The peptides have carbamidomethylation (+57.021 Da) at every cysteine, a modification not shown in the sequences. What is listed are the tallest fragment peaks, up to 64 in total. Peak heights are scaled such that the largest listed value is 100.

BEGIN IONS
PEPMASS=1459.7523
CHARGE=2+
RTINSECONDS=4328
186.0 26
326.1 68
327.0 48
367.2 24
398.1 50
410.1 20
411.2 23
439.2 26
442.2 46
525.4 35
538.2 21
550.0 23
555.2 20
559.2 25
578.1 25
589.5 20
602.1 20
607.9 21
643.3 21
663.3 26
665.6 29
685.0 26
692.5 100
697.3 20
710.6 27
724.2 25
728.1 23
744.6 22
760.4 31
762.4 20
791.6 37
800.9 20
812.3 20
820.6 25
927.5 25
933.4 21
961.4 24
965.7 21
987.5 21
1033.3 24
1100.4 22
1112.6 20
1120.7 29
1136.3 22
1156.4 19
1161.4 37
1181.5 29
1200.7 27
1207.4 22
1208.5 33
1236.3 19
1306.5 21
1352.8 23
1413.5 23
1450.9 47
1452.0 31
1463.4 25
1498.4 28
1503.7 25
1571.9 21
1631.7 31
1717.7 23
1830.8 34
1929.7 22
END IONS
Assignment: YYALCGFGGVLSCGLTHTAVVPLDLVK[Label:13C(6)15N(2)]
P(correct): 85%
PTMs: a heavy SILAC label on K27; Theoretical neutral mass: 2917.4962 Da; Error: -2.1 ppm; Bonds covered: 8 of 26; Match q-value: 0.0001; From protein: Isoform B of Solute carrier family 25 member 3 (SLC25A3, Q00325-2); Protein's organism: Homo sapiens; Residues whose order the peaks leave open: Y1-A3, L4-G6, F7-G9, S12-V20, P22-D24, L25-K27
Labelled peaks:
ion	m/z
y3	367.2
b3	398.1
a5	643.3
y6	692.5
b6	728.1
y7	791.6
y9 or a9	961.4
y18^2+	965.7
precursor-18^2+	1450.9
y16	1717.7
y17	1830.8

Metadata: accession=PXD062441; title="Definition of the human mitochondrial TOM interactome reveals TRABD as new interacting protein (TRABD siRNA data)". Derived from Homo sapiens. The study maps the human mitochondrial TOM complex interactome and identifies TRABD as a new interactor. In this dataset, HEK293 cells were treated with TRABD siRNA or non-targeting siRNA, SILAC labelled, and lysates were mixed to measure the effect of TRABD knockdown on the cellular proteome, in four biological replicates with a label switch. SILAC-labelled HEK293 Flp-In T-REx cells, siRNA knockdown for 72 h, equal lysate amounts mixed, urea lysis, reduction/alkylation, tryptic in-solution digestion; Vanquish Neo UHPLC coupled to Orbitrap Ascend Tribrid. Recorded for this sample: strain: HEK293 Flp-In T-REx; material: whole cell lysate; medium: SILAC DMEM high glucose with 10% dialyzed FBS; time: 72 h after siRNA transfection; silac mix: TRABD siRNA versus non-targeting siRNA. The proteins were cleaved with trypsin. Setup: Orbitrap Ascend, HCD. Fragment m/z values are accurate only to about 0.5.